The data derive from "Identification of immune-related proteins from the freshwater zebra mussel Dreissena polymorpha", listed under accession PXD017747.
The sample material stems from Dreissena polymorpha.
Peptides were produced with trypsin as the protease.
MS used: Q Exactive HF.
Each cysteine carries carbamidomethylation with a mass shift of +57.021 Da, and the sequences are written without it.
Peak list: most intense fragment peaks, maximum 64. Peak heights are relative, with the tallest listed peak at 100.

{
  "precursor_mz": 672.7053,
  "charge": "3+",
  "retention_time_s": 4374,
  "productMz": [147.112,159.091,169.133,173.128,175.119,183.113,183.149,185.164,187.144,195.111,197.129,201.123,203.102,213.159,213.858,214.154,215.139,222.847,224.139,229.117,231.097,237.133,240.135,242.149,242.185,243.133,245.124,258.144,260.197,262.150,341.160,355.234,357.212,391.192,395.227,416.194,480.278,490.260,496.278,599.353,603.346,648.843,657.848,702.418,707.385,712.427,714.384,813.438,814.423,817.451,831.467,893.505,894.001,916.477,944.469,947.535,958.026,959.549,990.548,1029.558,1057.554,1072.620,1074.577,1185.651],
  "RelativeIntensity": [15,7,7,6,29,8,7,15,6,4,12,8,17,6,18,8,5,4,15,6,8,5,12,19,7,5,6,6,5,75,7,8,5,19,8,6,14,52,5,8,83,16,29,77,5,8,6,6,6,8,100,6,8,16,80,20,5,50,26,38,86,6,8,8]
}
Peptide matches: {"TEDSRLELIKEVLVESR": "99%"}
Modified residues: none
Chemical formula: C86H150N24O31
Calculated mass: 2015.0899 Da
Precursor mass error: +2.1 ppm
Intensity explained: 78%
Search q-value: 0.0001
From protein: Uncharacterized protein (DPMN_181976, A0A9D4I493)
Stretches of unproven order: D3-E7
Ion assignments: 831.467: y7 | 1057.554: b9 | 603.346: y5 | 944.469: b8 | 702.418: y6 | 262.150: y2 | 490.260: y4 | 959.549: y8 | 1029.558: a9 | 657.848: b11^2 | 175.119: y1 | 391.192: y3 | 203.102: a2 | 916.477: a8 | 648.843: b11-H2O^2 | 185.164: int(VL-CO) | 480.278: y8^2 | 240.135: int(KE-H2O) | 894.001: y15^2 iso1 | 201.123: int(EV-CO) | 231.097: b2 | 1185.651: b10 | 242.185: int(IK) | 213.159: int(VL) | 814.423: y7-NH3 | 1072.620: y9 | 813.438: y7-H2O | 893.505: y15^2 | 229.117: int(EV) | 245.124: y2-NH3 | 258.144: int(KE) | 416.194: b7^2 | 215.139: int(LE-CO) | 958.026: y16^2 | 707.385: b12^2 | 243.133: int(LE) | 357.212: int(KEV)